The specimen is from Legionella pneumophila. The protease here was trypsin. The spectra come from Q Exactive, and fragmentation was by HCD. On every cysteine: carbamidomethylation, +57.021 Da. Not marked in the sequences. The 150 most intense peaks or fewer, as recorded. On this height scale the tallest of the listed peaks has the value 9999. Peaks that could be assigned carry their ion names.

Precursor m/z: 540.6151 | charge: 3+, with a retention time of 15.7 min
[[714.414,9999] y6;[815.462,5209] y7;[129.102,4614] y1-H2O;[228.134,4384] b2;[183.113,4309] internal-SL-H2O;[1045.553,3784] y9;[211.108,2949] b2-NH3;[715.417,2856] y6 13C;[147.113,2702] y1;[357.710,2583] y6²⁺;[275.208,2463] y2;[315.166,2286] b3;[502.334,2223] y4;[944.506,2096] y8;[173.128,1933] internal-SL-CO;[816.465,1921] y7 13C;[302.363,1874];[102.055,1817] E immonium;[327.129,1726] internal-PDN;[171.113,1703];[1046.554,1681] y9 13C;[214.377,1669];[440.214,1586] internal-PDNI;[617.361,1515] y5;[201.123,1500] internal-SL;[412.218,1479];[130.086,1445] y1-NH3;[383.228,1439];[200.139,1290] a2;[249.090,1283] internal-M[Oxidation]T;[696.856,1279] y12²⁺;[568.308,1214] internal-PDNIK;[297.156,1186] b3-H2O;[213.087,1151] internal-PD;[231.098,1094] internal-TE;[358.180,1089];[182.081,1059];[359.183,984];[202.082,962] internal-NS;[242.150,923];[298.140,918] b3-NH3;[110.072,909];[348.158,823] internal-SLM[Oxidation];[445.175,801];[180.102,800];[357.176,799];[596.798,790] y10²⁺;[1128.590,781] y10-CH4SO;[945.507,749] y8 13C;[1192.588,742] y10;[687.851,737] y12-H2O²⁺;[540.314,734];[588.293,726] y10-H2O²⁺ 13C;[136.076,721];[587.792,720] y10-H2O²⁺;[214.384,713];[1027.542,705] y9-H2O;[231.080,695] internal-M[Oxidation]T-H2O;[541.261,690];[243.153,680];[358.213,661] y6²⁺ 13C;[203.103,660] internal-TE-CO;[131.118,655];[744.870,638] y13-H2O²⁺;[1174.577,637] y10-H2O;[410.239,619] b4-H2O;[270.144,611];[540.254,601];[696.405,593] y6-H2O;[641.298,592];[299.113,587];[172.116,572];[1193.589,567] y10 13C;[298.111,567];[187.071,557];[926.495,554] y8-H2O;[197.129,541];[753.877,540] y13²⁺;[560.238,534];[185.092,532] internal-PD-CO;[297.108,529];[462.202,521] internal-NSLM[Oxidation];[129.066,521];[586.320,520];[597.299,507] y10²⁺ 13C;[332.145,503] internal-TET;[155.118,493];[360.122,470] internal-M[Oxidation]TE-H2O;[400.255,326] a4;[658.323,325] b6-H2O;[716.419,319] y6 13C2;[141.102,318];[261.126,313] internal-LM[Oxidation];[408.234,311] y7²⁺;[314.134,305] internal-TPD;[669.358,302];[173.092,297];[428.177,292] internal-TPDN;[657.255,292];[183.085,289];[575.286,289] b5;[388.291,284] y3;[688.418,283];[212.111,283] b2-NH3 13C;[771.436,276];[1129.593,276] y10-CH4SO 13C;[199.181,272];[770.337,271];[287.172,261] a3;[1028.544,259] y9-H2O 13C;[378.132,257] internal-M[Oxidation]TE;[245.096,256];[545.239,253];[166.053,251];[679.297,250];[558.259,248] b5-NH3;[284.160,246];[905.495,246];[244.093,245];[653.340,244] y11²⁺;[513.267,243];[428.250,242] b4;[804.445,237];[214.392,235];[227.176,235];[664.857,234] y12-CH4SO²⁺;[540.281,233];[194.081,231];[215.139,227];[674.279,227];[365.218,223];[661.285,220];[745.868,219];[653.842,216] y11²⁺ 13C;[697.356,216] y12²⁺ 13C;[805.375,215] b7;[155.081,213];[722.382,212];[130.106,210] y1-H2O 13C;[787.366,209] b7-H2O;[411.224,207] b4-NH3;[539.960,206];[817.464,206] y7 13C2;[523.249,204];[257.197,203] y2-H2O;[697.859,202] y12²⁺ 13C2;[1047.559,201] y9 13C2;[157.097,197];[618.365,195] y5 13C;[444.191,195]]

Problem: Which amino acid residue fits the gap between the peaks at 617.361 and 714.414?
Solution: The interval measures 97.053 and matches proline (P), residue mass 97.053.

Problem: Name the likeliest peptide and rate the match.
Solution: LNSLM[Oxidation]TETPDNIKK, probability 99%

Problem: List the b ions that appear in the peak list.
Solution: b2, b3, b4, b5 and b7.

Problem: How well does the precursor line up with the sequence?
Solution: Theoretical m/z 540.6152; mass error -0.1 ppm.